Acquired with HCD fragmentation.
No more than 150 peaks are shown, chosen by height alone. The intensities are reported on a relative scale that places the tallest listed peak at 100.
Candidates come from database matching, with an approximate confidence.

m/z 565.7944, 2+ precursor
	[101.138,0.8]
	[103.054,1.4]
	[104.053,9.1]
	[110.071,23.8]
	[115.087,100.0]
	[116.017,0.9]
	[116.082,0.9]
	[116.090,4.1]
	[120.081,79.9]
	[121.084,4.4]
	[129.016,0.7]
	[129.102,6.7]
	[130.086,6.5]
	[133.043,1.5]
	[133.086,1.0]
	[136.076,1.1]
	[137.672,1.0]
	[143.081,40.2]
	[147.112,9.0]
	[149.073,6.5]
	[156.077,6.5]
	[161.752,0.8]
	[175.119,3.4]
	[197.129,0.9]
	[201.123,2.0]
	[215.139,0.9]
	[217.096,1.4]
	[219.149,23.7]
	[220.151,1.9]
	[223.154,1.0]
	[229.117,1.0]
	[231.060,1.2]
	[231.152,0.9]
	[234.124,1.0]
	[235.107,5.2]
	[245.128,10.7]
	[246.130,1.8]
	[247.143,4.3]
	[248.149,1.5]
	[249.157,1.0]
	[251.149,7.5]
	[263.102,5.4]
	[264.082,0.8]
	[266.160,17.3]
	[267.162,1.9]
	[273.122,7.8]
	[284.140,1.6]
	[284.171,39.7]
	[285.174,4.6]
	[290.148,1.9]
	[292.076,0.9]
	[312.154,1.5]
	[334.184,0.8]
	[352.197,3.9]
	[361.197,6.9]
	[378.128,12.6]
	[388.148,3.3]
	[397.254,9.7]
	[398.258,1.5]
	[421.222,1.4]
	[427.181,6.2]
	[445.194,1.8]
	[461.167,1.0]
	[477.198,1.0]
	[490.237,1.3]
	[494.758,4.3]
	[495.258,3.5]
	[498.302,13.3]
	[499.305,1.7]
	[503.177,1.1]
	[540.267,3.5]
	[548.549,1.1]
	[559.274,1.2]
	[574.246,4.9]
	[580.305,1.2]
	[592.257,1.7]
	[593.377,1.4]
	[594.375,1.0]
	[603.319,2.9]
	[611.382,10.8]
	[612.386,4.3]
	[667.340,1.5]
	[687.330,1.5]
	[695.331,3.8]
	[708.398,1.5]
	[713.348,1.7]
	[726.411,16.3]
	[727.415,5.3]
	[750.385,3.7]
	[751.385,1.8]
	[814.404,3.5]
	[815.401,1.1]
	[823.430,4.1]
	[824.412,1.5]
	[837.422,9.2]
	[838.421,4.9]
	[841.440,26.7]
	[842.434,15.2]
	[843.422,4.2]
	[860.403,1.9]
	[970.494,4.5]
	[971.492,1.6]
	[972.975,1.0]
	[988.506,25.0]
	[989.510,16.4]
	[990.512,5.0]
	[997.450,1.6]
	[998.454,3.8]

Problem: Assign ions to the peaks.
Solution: 110.071 is imm(H); 115.087 is a1; 116.090 is a1 isotope; 120.081 is imm(F); 121.084 is imm(F) isotope; 129.102 is y1-H2O; 130.086 is y1-NH3; 143.081 is b1; 147.112 is y1; 197.129 is int(LT-H2O); 201.123 is int(DL-CO); 215.139 is int(LT); 223.154 is int(LH-CO); 229.117 is int(DL); 231.060 is int(DD); 235.107 is int(FD-CO); 251.149 is int(LH); 263.102 is int(FD); 266.160 is y2-H2O; 267.162 is y2-H2O isotope; 284.171 is y2; 285.174 is y2 isotope; 290.148 is b2; 334.184 is int(TLH-H2O); 352.197 is int(TLH); 378.128 is int(FDD); 397.254 is y3; 398.258 is y3 isotope; 421.222 is y7^2+; 445.194 is int(DDLT); 494.758 is y8^2+; 495.258 is y8^2+ isotope; 498.302 is y4; 499.305 is y4 isotope; 593.377 is y5-H2O; 594.375 is y5-H2O isotope; 611.382 is y5; 612.386 is y5 isotope; 708.398 is y6-H2O; 726.411 is y6; 727.415 is y6 isotope; 823.430 is y7-H2O; 824.412 is y7-NH3; 841.440 is y7; 970.494 is y8-H2O; 971.492 is y8-H2O isotope; 988.506 is y8; 989.510 is y8 isotope; 990.512 is y8 2nd isotope

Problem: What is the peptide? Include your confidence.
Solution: (carb)-VFDDLTLHK (high)

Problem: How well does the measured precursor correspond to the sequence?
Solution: The computed m/z is 565.7957; the error is therefore -2.2 ppm.